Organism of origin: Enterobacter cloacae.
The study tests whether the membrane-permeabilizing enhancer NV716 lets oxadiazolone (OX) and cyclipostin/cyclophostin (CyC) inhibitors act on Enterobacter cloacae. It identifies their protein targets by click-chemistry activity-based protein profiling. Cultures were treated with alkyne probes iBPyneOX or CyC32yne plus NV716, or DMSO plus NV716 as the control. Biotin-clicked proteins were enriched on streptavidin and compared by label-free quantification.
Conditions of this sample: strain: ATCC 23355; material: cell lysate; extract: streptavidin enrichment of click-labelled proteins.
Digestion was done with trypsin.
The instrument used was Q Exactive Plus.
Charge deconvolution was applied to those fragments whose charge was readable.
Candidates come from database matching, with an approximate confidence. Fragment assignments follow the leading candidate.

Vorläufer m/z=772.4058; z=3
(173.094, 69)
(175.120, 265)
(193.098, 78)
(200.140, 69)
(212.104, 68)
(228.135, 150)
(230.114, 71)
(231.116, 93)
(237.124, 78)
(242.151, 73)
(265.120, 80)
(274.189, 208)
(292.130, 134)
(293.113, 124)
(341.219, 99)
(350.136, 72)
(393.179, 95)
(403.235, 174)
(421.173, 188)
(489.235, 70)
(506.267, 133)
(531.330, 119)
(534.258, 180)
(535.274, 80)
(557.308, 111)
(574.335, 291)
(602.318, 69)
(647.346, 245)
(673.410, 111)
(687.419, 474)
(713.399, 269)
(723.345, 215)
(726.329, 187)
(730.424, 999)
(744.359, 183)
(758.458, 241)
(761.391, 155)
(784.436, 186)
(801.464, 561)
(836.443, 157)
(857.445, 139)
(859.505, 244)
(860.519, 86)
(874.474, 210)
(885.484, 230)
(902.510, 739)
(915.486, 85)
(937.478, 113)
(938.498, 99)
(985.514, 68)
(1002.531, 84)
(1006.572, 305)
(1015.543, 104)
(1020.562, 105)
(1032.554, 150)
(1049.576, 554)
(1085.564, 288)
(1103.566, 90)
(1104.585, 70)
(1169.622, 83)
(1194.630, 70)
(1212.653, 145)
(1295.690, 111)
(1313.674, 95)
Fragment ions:
y(1) 175.12
y(2) 274.19
y(3) 403.24
y(4) 574.34
y(5) 673.41
y(6) 730.42
y(7) 801.46
y(8) 902.51
y(9) 1049.58
y(10) 1212.65
y(11) 1313.67
b(3) 292.13
b(4) 421.17
b(5) 534.26
b(6) 647.35
b(7) 761.39
b(8) 874.47
b(9) 1002.53
b(10) 1103.57
y(4)-NH3 557.31
y(6)-NH3 713.40
y(7)-NH3 784.44
y(8)-NH3 885.48
y(9)-NH3 1032.55
y(10)-H2O 1194.63
y(11)-H2O 1295.69
b(7)-NH3 744.36
b(8)-NH3 857.45
b(9)-NH3 985.51
b(10)-H2O 1085.56
a(4) 393.18
a(5) 506.27
internal TA 173.09
internal LN-CO 200.14
internal QT-H2O 212.10
internal LN 228.14
internal QT 230.11
internal TY-CO 237.12
internal LQ 242.15
internal TY 265.12
internal YE 293.11
internal LLN 341.22
internal GYE 350.14
Proposed peptide: AGYELLNLQTYFTAGVK[Carbamyl]EVR
Assignment confidence: 90%
Close rivals: none close
Molecular formula: C105H163N27O32; Precursor error: -0.1 ppm; Intensity explained: 73%; Bond coverage: 17 of 19; Protein: Ribosome-binding ATPase YchF (ychF, A0A0P8L6A6); Residues: 273-292; Organism: Enterobacter cloacae; Neutral mass: 2314.196 Da